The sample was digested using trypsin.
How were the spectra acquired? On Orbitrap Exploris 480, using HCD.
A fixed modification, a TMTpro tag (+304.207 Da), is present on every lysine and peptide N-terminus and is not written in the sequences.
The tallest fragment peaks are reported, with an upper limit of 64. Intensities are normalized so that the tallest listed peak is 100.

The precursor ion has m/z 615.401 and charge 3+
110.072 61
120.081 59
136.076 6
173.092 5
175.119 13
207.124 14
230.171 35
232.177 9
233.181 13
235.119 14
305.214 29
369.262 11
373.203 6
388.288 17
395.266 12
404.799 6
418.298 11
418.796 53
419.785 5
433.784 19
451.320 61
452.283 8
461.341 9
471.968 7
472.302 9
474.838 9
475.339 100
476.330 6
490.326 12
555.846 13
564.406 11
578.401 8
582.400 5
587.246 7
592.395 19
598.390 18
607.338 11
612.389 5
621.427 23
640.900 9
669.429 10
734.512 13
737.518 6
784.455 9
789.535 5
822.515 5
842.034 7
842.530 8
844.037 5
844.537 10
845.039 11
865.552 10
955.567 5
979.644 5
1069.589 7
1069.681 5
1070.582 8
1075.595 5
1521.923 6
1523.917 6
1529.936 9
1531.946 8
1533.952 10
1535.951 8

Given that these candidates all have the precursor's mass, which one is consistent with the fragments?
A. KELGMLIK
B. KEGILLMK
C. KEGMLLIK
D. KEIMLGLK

D fits best.

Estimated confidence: 99%
Assignments: 305.214 = whole tag; 369.262 = b1++; 433.784 = b2++; 451.320 = y1; 490.326 = b3++; 555.846 = b4++; 564.406 = y2; 612.389 = b5++; 621.427 = y3; 640.900 = b6++; 734.512 = y4; 737.518 = b1; 865.552 = y5; 979.644 = b3